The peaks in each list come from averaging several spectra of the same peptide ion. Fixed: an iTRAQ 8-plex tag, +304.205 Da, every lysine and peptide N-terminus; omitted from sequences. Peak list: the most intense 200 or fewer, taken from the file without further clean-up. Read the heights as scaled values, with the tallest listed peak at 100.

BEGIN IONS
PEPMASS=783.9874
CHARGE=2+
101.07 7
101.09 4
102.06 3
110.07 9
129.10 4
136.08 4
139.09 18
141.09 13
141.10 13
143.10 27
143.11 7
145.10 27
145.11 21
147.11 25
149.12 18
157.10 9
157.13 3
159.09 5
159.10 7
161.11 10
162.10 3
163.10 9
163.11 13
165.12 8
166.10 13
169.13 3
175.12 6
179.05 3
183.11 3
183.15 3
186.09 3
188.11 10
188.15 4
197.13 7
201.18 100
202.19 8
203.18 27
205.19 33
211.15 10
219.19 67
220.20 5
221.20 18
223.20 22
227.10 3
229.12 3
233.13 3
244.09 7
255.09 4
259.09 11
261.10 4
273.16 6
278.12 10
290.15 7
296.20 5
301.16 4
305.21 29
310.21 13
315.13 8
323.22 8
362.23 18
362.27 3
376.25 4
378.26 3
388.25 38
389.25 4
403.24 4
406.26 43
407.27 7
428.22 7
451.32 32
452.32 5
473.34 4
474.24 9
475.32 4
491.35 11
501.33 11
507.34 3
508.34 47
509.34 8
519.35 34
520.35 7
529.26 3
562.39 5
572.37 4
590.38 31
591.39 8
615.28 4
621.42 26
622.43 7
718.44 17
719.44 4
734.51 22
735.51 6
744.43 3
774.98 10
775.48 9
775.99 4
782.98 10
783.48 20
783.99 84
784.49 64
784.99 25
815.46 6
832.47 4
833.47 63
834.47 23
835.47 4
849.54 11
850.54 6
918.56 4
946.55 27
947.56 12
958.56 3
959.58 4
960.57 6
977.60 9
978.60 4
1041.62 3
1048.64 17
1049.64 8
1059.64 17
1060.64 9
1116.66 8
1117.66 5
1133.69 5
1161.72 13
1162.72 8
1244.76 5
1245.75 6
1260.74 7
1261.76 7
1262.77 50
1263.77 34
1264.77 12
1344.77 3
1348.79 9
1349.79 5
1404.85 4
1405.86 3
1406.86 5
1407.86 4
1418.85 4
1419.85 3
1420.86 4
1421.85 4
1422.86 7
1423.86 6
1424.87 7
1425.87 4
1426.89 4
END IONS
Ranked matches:
- TLAQDILGK (confidence 99%)
Mods: only the fixed ones
Molecular formula: C56[13C]14H123N17[15N]2O20
Calculated mass: 1565.9602 Da
Explained intensity: 45%
Taxon: Escherichia coli
Order taken from the database: none
Peak assignments:
* 783.99 = p²⁺
* 784.49 = p²⁺ 13C
* 833.47 = b5
* 508.34 = y2
* 406.26 = b1
* 519.35 = b2
* 451.32 = y1
* 590.38 = b3
* 305.21 = cleaved tag
* 946.55 = b6
* 621.42 = y3
* 784.99 = p²⁺ 13C2
* 834.47 = b5 13C
* 734.51 = y4
* 718.44 = b4
* 1048.64 = y7
* 1059.64 = b7
* 1161.72 = y8
* 947.56 = b6 13C
* 501.33 = b2-H2O
* 849.54 = y5
* 491.35 = a2
* 774.98 = p-H2O²⁺
* 977.60 = y6
* 775.48 = p-H2O²⁺ 13C
* 1060.64 = b7 13C
* 1049.64 = y7 13C
* 315.13 = internal AQD
* 1162.72 = y8 13C
* 1116.66 = b8
* 591.39 = b3 13C
* 509.34 = y2 13C
* 520.35 = b2 13C
* 407.27 = b1 13C
* 622.43 = y3 13C
* 428.22 = internal LAQD
* 101.07 = Q immonium
* 815.46 = b5-H2O
* 735.51 = y4 13C
* 960.57 = y6-NH3
* 850.54 = y5 13C
* 562.39 = a3
* 1117.66 = b8 13C
* 452.32 = y1 13C
* 719.44 = b4 13C
* 835.47 = b5 13C2
* 775.99 = p-H2O²⁺ 13C2
* 918.56 = a6
* 978.60 = y6 13C
* 572.37 = b3-H2O
* 959.58 = y6-H2O
* 378.26 = a1
* 1041.62 = b7-H2O

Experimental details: Species sampled: Escherichia coli. Note that fragmentation was by HCD.